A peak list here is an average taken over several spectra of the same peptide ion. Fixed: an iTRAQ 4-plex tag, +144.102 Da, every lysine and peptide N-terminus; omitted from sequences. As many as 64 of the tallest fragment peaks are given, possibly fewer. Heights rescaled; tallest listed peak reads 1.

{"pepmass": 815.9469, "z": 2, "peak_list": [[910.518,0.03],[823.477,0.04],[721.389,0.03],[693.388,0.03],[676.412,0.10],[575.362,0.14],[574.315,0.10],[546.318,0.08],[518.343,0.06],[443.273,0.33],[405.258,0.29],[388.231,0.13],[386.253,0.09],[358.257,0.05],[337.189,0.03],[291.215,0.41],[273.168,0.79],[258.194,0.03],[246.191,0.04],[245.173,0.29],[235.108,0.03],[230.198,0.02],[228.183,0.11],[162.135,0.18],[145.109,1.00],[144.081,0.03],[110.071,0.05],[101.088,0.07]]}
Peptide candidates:
  QIGMFSFTGLNK: confident, 99%
Formula: C69[13C]6H119N17[15N]2O19S | Protein: Aspartate aminotransferase, chloroplastic (ASP5, P46248) | Residues the ladder does not order: none
Fragment matches:
intact tag: 145.109
b1: 273.168
y1: 291.215
b3: 443.273
a1: 245.173
y2: 405.258
y4: 575.362
y2-17: 388.231
b4: 574.315
y5: 676.412
b2: 386.253
a4: 546.318
y3: 518.343
a2: 358.257
y6: 823.477
b5: 721.389
internal FS: 235.108
a5: 693.388
y7: 910.518

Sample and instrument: The sample material stems from Arabidopsis thaliana. For these spectra the fragmentation method was HCD.